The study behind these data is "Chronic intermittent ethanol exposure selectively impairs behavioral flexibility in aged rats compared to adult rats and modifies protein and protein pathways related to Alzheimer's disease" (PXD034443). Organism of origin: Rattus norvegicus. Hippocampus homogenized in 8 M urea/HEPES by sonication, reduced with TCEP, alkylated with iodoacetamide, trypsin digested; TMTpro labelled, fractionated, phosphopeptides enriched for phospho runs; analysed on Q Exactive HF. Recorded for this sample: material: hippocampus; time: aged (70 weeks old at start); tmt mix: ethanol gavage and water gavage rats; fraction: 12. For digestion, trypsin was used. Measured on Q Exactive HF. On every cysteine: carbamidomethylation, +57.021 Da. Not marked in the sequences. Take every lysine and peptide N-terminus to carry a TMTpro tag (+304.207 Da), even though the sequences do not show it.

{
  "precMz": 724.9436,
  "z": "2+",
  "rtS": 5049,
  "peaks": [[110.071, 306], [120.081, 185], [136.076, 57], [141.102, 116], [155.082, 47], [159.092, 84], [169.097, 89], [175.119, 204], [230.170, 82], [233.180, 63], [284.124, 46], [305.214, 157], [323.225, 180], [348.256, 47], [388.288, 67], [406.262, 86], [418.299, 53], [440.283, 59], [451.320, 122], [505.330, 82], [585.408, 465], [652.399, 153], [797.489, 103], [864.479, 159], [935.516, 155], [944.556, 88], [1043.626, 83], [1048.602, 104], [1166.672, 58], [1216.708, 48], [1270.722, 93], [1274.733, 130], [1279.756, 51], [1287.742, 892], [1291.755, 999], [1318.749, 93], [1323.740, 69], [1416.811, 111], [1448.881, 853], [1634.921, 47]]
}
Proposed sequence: TVFPDAIIIR
P(correct): 0.99
Not ruled out: none close
Modifications: only the fixed ones; Elemental formula: C62[13C]7H114N14[15N]2O17; Calculated mass: 1447.8723 Da; Precursor error: +0.2 ppm; Share of listed intensity explained: 42%; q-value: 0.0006; Observed mass: 1447.873 Da
Assigned peaks:
120.08  imm. F
175.12  y1
284.12  int PDA
305.21  intact tag
406.26  b1
505.33  b2
585.41  y5
652.40  b3
797.49  y7
864.48  b5
935.52  b6
944.56  y8
1043.63  y9
1048.60  b7
1448.88  prec